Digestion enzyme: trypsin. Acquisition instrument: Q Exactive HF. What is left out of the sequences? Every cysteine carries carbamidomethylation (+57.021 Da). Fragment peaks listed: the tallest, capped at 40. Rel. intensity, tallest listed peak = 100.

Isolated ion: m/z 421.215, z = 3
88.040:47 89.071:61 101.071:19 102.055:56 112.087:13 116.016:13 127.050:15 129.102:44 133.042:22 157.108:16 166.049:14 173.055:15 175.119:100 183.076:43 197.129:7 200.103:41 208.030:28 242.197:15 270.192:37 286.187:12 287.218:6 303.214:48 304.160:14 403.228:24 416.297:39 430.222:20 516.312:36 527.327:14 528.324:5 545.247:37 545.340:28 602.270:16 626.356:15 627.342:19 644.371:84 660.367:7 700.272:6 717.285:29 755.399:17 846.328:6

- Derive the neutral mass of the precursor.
  Neutral mass = 3 × (m/z − 1.00728) = 1260.623 Da.

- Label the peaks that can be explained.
  175.119 -> y1 +R | 303.214 -> y2 +K | 416.297 -> y3 +L | 545.340 -> y4 +E | 660.367 -> y5 +D | 270.192 -> b2 +RI | 430.222 -> b3 +C | 545.247 -> b4 +D | 602.270 -> b5 +G | 157.108 -> y1-H2O | 286.187 -> y2-NH3 | 527.327 -> y4-H2O | 700.272 -> b6-NH3 | 242.197 -> a2 | 88.040 -> imm. D | 102.055 -> imm. E | 112.087 -> imm. R-NH3 | 133.042 -> imm. C(cam)

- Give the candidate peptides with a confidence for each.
  1. RICDGDELKR (99%)

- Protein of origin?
  Venom protein (A0A646QJ12, Hemiscolopendra marginata), residues 30 to 39.